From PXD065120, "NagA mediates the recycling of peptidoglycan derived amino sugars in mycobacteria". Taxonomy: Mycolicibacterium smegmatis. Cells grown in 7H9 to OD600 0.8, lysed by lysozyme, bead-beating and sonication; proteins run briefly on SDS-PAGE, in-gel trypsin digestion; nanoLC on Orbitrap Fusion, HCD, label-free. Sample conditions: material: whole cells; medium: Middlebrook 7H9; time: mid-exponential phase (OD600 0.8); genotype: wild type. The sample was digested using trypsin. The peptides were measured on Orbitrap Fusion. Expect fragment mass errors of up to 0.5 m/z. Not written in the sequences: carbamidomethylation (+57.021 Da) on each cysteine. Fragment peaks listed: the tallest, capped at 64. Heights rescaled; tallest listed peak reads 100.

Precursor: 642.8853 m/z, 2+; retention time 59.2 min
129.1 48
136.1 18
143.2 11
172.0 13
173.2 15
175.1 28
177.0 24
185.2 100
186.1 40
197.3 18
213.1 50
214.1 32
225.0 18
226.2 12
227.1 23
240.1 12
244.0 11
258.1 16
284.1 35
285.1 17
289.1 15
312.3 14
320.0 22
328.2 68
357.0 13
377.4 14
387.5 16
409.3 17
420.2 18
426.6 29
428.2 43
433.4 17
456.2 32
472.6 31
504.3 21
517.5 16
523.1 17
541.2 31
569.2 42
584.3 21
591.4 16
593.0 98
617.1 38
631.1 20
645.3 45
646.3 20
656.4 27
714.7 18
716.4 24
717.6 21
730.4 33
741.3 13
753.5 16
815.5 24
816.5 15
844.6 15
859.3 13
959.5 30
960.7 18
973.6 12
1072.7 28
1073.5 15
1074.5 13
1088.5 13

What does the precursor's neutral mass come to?
That works out to 1283.756 Da: (m/z − 1.00728) × 2.

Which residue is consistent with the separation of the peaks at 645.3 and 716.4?
Between the peaks lies a gap of 71.1, matching alanine (A), for which the residue mass is 71.0.

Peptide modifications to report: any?
None to report.

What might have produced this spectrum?
VLLGSVAGATLQR
Confidence: firm

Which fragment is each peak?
{"185.2": "a_2", "213.1": "b_2", "645.3": "y_6", "959.5": "y_10", "175.1": "y_1", "1072.7": "y_11", "716.4": "y_7", "815.5": "y_8", "646.3": "y_6 iso1", "960.7": "y_10 iso1", "816.5": "y_8 iso1", "1073.5": "y_11 iso1"}